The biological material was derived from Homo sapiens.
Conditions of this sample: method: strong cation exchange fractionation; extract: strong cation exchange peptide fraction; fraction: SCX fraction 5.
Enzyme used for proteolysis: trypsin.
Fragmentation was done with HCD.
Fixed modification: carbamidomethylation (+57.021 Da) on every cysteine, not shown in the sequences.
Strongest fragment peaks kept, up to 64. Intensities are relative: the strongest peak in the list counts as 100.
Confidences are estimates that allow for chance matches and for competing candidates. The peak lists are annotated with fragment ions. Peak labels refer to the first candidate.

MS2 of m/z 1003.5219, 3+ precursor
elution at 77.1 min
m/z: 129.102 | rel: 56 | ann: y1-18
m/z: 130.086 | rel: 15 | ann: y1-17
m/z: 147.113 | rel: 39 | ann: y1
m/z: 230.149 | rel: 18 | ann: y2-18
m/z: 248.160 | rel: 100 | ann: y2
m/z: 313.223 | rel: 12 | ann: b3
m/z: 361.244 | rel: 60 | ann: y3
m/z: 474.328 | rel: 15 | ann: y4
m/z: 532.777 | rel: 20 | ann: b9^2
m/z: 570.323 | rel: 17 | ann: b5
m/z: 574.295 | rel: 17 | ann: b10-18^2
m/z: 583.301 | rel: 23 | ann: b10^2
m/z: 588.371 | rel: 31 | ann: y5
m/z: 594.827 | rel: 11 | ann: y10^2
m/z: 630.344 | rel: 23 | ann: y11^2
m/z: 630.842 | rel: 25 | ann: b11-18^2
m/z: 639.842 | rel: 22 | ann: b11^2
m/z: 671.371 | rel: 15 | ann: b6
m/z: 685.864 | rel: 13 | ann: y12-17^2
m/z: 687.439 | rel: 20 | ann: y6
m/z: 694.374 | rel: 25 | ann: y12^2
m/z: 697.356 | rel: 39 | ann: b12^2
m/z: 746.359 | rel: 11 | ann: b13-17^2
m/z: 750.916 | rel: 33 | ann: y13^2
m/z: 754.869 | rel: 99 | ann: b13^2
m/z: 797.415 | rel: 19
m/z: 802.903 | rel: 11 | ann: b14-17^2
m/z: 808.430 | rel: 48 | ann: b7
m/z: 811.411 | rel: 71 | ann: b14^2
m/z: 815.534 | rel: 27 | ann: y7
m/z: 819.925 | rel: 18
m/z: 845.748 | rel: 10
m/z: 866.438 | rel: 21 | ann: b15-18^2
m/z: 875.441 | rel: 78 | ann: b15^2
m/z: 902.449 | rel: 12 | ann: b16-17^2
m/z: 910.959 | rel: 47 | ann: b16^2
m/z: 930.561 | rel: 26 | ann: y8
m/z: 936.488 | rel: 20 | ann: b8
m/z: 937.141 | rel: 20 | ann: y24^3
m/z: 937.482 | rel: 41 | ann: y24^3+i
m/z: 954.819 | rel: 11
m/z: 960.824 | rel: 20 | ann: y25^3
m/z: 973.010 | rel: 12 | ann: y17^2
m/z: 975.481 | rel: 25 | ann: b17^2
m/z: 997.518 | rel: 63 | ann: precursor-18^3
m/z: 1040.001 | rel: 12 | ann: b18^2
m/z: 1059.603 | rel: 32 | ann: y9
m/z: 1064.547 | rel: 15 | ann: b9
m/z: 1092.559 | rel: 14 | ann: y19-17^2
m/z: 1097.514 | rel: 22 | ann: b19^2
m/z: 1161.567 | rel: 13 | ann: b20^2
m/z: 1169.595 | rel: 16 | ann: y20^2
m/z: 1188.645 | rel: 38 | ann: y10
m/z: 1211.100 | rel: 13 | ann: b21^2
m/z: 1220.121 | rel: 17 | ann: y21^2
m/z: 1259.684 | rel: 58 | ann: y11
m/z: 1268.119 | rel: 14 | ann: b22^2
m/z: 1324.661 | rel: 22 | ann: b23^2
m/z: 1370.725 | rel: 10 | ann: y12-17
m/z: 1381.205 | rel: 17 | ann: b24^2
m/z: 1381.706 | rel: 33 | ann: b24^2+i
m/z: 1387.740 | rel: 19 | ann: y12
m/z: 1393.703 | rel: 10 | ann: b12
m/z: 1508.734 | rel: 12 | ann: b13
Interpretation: KALQETHQQTLDDLQAEEDKVNILTK (confidence 0.99)
Modifications: none
Theoretical neutral mass: 3007.5462 Da
Precursor error: -0.8 ppm
Bond coverage: 24 of 25
Protein match: Myosin-8 (MYH8, P13535)
Location: 1000-1025
Protein's organism: Homo sapiens
Stretches of unproven order: Q4-E5